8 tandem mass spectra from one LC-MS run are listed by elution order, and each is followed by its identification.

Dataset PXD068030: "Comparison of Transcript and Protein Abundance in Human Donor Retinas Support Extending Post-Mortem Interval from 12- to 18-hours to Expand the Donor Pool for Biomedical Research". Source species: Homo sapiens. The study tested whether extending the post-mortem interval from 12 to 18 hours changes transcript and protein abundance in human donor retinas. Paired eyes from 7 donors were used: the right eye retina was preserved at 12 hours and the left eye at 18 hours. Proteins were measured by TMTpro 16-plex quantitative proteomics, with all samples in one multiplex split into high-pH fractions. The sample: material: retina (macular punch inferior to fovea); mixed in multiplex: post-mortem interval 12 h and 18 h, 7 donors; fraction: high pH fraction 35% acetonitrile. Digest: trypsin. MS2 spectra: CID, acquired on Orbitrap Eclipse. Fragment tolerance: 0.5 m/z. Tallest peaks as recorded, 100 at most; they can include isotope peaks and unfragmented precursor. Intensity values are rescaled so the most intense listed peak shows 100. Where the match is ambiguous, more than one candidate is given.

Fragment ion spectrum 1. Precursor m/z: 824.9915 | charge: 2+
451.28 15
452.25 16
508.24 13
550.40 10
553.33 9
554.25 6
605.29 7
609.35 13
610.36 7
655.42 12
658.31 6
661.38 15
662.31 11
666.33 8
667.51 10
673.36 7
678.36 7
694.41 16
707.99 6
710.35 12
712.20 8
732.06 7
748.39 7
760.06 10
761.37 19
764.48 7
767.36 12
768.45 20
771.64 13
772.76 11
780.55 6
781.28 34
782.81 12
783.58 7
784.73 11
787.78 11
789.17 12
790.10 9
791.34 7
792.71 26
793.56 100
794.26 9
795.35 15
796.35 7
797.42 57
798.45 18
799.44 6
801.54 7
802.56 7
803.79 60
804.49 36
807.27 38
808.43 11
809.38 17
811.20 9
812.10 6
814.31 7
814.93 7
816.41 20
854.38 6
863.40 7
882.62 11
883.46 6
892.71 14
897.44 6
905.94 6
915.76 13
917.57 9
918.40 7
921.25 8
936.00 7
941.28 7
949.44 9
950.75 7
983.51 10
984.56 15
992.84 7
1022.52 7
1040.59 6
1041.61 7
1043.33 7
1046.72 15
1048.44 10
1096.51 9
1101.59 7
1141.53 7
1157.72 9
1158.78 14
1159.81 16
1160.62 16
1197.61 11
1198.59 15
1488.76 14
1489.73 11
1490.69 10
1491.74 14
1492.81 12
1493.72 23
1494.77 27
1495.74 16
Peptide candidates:
1) (+304.21)-FTITSSVTGK(+304.21) (90%)
Matched intensity: 15% | Protein match: FERM and PDZ domain-containing protein 2 (FRMPD2, Q68DX3) | Observed mass: 1647.968 Da
Labelled peaks: 452.25 b1; 451.28 y1; 1198.59 b9; 795.35 y5; 508.24 y2; 609.35 y3; 767.36 b4; 882.62 y6; 1197.61 y9; 983.51 y7; 553.33 b2; 1096.51 y8; 666.33 b3; 941.28 b6; 796.35 y5 isotope; 1022.52 b7-H2O; 1141.53 b8; 883.46 y6 isotope; 854.38 b5; 1040.59 b7

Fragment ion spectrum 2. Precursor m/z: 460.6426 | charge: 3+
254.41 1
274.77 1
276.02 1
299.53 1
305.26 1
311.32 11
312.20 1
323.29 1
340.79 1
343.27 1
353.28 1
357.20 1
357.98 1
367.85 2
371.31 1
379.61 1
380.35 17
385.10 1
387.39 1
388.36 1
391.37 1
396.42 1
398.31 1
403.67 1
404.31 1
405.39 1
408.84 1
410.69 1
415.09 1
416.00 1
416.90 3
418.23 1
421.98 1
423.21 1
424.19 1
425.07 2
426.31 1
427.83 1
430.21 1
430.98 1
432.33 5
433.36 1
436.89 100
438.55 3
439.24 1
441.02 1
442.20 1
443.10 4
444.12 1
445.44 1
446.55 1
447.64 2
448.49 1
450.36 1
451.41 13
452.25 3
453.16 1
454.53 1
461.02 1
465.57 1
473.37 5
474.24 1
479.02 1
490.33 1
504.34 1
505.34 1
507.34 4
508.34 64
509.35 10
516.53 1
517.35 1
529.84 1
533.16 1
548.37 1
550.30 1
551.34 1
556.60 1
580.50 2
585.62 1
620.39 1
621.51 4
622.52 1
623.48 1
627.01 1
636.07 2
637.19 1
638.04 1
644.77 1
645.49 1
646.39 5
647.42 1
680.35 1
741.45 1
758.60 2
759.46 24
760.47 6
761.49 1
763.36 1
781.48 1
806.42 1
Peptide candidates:
1) (+304.21)-VLEILGK(+304.21) (90%)
2) (+304.21)-LLDLLGK(+304.21) (5%)
Matched intensity: 79% | Protein match: Nicotinamide phosphoribosyltransferase (NAMPT, P43490) | Observed mass: 1378.906 Da
Labelled peaks for the first candidate: 436.89 b5++; 508.34 y2; 759.46 b4; 380.35 b4++; 451.41 y1; 311.32 y3++; 509.35 y2 isotope; 760.47 b4 isotope; 432.33 y5++; 646.39 b3; 621.51 y3; 452.25 y1 isotope; 367.85 y4++; 647.42 b3 isotope; 622.52 y3 isotope

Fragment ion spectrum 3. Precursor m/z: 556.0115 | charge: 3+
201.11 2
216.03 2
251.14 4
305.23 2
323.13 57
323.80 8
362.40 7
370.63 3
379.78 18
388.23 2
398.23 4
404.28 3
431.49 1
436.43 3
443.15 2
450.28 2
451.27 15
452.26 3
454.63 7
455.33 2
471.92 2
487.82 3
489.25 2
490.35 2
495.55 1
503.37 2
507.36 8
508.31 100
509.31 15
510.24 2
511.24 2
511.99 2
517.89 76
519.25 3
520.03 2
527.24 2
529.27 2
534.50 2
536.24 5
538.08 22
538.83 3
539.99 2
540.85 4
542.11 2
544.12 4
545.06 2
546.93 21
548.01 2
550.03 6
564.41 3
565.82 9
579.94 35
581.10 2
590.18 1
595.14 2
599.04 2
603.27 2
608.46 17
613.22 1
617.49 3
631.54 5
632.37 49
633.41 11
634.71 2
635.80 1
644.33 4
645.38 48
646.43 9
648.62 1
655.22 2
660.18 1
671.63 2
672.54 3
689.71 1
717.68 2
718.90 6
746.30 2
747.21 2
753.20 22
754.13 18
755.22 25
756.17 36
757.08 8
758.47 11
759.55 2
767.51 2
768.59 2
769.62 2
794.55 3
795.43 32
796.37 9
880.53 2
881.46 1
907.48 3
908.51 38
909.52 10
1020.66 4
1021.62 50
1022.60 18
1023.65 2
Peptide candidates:
1) (+304.21)-VIDYILHGK(+304.21) (99%)
Matched intensity: 65% | Protein match: Rod cGMP-specific 3',5'-cyclic phosphodiesterase subunit alpha (PDE6A, P16499) | Observed mass: 1665.013 Da
Labelled peaks: 508.31 y2; 517.89 y6++; 323.13 y3++; 1021.62 b6; 632.37 b3; 645.38 y3; 908.51 b5; 579.94 b7++; 795.43 b4; 379.78 y4++; 1022.60 b6 isotope; 608.46 b8++; 509.31 y2 isotope; 451.27 y1; 758.47 y4; 633.41 b3 isotope; 909.52 b5 isotope; 796.37 b4 isotope; 646.43 y3 isotope; 398.23 b4++; 452.26 y1 isotope; 436.43 y5++; 404.28 b1; 490.35 y2-H2O; 759.55 y4 isotope

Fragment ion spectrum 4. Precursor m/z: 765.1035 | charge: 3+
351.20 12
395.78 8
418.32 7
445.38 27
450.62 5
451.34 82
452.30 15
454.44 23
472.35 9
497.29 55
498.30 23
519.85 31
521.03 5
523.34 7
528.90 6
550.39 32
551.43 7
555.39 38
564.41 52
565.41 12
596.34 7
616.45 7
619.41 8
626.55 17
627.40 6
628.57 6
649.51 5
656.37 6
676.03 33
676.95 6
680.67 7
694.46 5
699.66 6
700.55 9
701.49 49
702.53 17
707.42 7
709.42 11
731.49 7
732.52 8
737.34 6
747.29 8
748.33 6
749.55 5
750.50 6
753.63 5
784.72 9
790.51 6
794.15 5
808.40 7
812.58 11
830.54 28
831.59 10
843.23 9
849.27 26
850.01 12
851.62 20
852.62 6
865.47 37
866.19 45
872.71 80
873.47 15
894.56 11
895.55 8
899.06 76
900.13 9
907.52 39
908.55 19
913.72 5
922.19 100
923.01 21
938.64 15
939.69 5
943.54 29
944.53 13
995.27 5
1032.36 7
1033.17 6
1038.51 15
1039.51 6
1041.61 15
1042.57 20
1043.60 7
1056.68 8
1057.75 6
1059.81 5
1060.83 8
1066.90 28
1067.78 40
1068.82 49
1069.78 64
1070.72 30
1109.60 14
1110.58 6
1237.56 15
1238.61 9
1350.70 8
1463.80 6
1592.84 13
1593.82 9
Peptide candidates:
1) (+304.21)-LC(+57.02)ETVMAQILEHLK(+304.21) (99%)
Matched intensity: 48% | Protein match: VPS35 endosomal protein-sorting factor-like (VPS35L, Q7Z3J2) | Observed mass: 2292.289 Da
Labelled peaks: 922.19 b13++; 451.34 y1; 564.41 y2; 701.49 y3; 907.52 b5; 555.39 b7++; 865.47 b12++; 676.03 b9++; 550.39 a2; 519.85 b6++; 943.54 y5; 830.54 y4; 454.44 b5++; 908.55 b5 isotope; 702.53 y3 isotope; 1237.56 b8; 938.64 y13++; 452.30 y1 isotope; 1038.51 b6; 1109.60 b7; 1592.84 b11; 944.53 y5 isotope; 565.41 y2 isotope; 351.20 y3++; 812.58 y4-H2O; 831.59 y4 isotope; 1593.82 b11 isotope; 472.35 y5++; 1238.61 b8 isotope; 1056.68 y6; 1350.70 b9; 732.52 b10++; 808.40 b4; 707.42 b3; 418.32 b1; 790.51 b4-H2O; 1463.80 b10; 1039.51 b6 isotope; 528.90 y6++; 1110.58 b7 isotope; 1057.75 y6 isotope; 794.15 y11++

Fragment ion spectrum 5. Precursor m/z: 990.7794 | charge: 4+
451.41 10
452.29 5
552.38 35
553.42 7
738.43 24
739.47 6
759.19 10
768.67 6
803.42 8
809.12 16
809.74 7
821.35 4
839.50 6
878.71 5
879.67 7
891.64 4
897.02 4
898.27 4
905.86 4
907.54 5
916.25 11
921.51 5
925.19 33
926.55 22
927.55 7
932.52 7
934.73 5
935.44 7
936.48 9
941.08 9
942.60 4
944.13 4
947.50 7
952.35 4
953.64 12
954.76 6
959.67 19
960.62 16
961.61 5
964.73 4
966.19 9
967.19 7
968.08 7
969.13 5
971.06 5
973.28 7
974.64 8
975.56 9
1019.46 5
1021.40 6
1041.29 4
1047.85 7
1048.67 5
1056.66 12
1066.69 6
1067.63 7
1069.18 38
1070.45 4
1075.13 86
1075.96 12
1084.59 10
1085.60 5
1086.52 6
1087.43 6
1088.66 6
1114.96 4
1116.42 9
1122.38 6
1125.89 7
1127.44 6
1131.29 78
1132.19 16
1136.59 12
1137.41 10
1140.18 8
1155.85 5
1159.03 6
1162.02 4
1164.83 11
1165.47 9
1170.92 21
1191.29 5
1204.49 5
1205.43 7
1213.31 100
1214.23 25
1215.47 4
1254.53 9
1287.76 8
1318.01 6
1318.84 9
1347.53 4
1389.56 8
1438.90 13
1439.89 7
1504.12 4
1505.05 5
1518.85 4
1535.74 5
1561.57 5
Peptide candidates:
1) (+304.21)-NAATEDLWESLENASGK(+304.21)PIAAVMNTWTK(+304.21) (99%)
Matched intensity: 31% | Protein match: Puromycin-sensitive aminopeptidase (NPEPPS, P55786) | Observed mass: 3959.088 Da
Labelled peaks: 1213.31 b17++; 552.38 y2; 925.19 b14++; 738.43 y3; 959.67 b15-H2O++; 1438.90 y10; 1056.66 y14++; 953.64 y5; 916.25 b14-H2O++; 1084.59 y6; 451.41 y1; 936.48 y5-NH3; 1389.56 b21++; 1439.89 y10 isotope; 553.42 y2 isotope; 1067.63 y6-NH3; 839.50 y4; 954.76 y5 isotope; 739.47 y3 isotope; 1085.60 y6 isotope

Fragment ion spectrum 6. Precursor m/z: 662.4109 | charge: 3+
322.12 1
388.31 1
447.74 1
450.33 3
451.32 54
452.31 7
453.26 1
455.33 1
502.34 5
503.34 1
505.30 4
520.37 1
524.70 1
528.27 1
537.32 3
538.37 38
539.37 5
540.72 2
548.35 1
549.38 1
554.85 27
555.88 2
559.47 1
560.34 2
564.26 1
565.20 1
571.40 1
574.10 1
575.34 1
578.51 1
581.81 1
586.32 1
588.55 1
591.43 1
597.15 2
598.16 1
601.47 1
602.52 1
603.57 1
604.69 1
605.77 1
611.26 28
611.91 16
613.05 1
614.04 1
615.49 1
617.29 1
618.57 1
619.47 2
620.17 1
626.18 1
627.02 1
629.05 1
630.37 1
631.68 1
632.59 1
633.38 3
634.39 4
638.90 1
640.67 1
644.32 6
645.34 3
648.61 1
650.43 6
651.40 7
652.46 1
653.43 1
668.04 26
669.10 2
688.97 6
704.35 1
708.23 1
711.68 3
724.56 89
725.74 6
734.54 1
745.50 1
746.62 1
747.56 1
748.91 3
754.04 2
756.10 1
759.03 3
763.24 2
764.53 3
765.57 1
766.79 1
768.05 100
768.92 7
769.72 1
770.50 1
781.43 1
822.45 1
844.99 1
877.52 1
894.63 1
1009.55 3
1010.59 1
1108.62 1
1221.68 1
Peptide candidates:
1) (+304.21)-TLDFIDVLLLSK(+304.21) (99%)
Matched intensity: 76% | Observed mass: 1984.211 Da
Labelled peaks: 768.05 b11++; 724.56 b10++; 451.32 y1; 538.37 y2; 611.26 b8++; 554.85 b7++; 668.04 b9++; 452.31 y1 isotope; 651.40 y3; 539.37 y2 isotope; 634.39 b3; 505.30 b6++; 759.03 b11-H2O++; 764.53 y4; 1009.55 b6; 537.32 y7-H2O++; 633.38 y3-H2O; 652.46 y3 isotope; 765.57 y4 isotope; 1010.59 b6 isotope

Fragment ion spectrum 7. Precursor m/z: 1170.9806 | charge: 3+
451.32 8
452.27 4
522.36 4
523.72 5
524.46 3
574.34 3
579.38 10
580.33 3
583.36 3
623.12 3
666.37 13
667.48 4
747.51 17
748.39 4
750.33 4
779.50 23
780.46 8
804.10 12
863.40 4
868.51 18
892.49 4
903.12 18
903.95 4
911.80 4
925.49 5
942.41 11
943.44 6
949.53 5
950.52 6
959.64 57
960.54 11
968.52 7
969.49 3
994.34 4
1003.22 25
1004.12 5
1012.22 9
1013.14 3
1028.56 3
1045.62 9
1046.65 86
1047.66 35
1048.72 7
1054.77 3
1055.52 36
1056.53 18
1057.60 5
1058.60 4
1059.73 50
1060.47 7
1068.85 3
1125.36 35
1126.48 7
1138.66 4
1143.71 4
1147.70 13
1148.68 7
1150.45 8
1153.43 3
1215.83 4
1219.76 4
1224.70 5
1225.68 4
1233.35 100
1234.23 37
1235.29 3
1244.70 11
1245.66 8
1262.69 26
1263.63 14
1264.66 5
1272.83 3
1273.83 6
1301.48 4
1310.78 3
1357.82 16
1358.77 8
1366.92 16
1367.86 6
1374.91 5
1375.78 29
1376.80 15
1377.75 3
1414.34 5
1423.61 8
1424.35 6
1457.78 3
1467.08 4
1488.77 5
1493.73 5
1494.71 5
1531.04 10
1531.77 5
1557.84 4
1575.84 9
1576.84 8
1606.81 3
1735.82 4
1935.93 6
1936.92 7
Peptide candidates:
1) (+304.21)-FMC(+57.02)AQLPNQVLESISIIDTPGILSGAK(+304.21) (99%)
Matched intensity: 71% | Protein match: EH domain-containing protein 2 (EHD2, Q9NZN4) | Observed mass: 3509.920 Da
Labelled peaks: 1233.35 b19++; 1046.65 y8; 959.64 b14-H2O++; 1055.52 b6; 1125.36 b17++; 1047.66 y8 isotope; 1375.78 y11; 1262.69 y10; 1003.22 b15-H2O++; 779.50 y5; 1056.53 b6 isotope; 868.51 b12++; 903.12 b13-H2O++; 747.51 b10++; 1366.92 b22++; 1357.82 y11-H2O or b22-H2O++; 1376.80 y11 isotope; 1263.63 y10 isotope; 1147.70 y9; 666.37 y4; 804.10 b11++; 942.41 b5; 1244.70 y10-H2O; 579.38 y3; 1531.04 b26++; 1575.84 y13; 1012.22 b15++; 451.32 y1; 1423.61 b23++; 780.46 y5 isotope; 1576.84 y13 isotope; 968.52 b14++; 1936.92 b14 isotope; 1148.68 y9 isotope; 1935.93 b14; 943.44 b5 isotope; 1494.71 b10 isotope; 1493.73 b10; 949.53 y7; 925.49 b5-NH3; 1735.82 b12; 892.49 y6; 522.36 y2; 667.48 y4 isotope; 574.34 y9++; 1606.81 b11; 1457.78 b24-H2O++; 580.33 y3 isotope; 583.36 b2

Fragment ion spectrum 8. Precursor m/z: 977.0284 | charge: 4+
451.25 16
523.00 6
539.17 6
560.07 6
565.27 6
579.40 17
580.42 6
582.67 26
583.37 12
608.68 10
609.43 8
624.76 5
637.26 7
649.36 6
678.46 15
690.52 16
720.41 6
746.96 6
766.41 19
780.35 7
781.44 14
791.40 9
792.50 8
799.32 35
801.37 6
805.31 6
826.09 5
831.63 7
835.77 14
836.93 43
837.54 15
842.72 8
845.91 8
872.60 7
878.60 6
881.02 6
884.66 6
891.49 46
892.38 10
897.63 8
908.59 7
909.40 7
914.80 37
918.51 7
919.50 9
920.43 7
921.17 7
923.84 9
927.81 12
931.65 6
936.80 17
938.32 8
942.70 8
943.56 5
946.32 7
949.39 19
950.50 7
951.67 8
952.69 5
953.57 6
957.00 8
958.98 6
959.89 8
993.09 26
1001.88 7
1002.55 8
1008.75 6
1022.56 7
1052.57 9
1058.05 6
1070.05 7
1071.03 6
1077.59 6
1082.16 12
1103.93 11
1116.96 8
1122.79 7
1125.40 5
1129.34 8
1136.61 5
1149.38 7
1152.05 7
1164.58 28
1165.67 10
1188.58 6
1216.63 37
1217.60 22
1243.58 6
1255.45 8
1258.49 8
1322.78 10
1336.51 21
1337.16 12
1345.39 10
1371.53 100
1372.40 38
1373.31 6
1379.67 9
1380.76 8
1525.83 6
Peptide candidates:
1) (+304.21)-AAMAAAQSGTPGPVFVELPVDVLYPYFMVQK(+304.21) (99%)
Matched intensity: 35% | Protein match: 2-hydroxyacyl-CoA lyase 2 (ILVBL, A1L0T0) | Observed mass: 3904.084 Da
Labelled peaks: 1371.53 y21++; 891.49 a7; 1216.63 y7; 1164.58 b10; 993.09 b18-H2O++; 1217.60 y7 isotope; 579.40 y2; 690.52 y8++; 451.25 y1; 678.46 y3; 1345.39 b24++; 1322.78 y20++; 1165.67 b10 isotope; 1379.67 y8; 919.50 b7; 791.40 b6; 1380.76 y8 isotope; 1122.79 y16++; 649.36 b4; 580.42 y2 isotope; 720.41 b5; 881.02 b16++